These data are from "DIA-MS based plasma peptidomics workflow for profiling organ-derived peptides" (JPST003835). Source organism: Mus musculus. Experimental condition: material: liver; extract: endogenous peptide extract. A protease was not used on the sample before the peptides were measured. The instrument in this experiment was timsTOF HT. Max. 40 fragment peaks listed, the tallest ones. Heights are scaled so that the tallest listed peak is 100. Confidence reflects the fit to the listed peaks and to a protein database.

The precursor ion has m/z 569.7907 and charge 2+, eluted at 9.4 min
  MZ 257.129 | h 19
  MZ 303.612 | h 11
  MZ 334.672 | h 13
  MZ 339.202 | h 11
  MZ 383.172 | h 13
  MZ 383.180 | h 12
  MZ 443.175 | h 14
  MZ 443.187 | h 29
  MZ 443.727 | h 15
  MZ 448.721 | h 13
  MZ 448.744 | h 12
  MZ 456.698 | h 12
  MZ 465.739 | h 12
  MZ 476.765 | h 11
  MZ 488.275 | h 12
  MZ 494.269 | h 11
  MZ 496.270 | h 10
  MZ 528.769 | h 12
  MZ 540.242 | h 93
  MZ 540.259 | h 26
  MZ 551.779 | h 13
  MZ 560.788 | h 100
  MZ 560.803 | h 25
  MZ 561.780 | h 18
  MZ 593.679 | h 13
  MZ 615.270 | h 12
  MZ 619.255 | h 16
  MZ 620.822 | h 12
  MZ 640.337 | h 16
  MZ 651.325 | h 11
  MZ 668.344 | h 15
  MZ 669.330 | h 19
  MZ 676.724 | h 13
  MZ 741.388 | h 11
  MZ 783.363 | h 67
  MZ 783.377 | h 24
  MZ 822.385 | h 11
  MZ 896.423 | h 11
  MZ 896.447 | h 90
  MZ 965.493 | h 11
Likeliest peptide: EILDKPGETH - secure
Modifications: none; Calculated monoisotopic mass: 1137.5666 Da; Intensity explained: 54%; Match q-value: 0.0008; Organism: Mus musculus; Neutral mass: 1137.567 Da; Residues whose order the peaks leave open: E1-I2, G7-E8, T9-H10
Annotated peaks: 257.129 -> y2; 443.187 -> y4; 540.242 -> y5; 668.344 -> y6; 334.672 -> y6 2+; 783.363 -> y7; 896.447 -> y8; 448.721 -> y8 2+; 383.180 -> y7-H2O 2+; 496.270 -> y9-H2O 2+; 965.493 -> b9-H2O; 560.788 -> p-H2O 2+